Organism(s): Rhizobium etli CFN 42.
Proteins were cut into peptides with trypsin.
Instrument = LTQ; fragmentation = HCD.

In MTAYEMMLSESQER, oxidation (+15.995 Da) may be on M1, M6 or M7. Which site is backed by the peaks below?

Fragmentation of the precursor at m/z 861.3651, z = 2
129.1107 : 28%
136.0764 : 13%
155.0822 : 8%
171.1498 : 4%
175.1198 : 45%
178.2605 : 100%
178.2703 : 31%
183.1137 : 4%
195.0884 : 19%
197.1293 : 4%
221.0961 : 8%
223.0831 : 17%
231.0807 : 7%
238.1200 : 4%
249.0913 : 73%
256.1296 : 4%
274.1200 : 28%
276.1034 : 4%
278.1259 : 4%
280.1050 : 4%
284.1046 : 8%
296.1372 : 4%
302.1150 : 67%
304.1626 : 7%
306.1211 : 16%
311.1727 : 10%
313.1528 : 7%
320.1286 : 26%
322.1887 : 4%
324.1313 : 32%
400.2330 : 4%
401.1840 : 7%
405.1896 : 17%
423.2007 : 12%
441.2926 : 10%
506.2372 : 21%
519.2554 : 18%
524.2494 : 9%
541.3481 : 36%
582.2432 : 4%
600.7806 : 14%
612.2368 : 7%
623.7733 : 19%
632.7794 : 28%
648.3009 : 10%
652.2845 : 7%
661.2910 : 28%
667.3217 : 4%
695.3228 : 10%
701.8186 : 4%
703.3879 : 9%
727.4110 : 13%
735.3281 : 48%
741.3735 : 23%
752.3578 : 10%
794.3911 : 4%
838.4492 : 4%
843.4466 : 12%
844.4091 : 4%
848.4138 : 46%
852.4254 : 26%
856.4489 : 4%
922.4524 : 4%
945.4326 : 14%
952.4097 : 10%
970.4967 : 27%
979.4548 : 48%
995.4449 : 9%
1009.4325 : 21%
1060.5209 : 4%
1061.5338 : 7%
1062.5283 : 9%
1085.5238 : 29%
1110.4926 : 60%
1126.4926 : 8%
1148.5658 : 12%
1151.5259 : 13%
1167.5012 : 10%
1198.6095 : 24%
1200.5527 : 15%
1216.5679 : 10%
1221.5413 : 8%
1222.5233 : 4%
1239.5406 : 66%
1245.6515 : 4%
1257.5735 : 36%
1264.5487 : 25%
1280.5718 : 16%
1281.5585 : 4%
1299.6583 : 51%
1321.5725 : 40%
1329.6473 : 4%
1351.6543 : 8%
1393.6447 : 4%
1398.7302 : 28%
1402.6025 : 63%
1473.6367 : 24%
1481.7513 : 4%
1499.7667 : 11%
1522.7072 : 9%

Take b2 at 249.0913, y10 at 1239.5406 and y11 at 1402.6025: this evidence fits M1 and not M6. Ion(s) b2 at 249.0913, y10 at 1239.5406 and y11 at 1402.6025: match for M1, no match for M7. The residue carrying it is M1: M[+15.9949]TAYEMMLSESQER.

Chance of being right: 0.99
Interpreted peaks: 136.0764: Imm-Y; 175.1198: y1; 221.0961: a2; 231.0807: b2-H2O; 249.0913: b2; 256.1296: b3-CH4SO; 302.1150: b3-H2O; 304.1626: y2; 320.1286: b3; 519.2554: y4; 612.2368: b5; 648.3009: y5; 735.3281: y6; 848.4138: y7; 979.4548: y8; 1110.4926: y9; 1222.5233: y10-NH3; 1239.5406: y10; 1402.6025: y11; 1473.6367: y12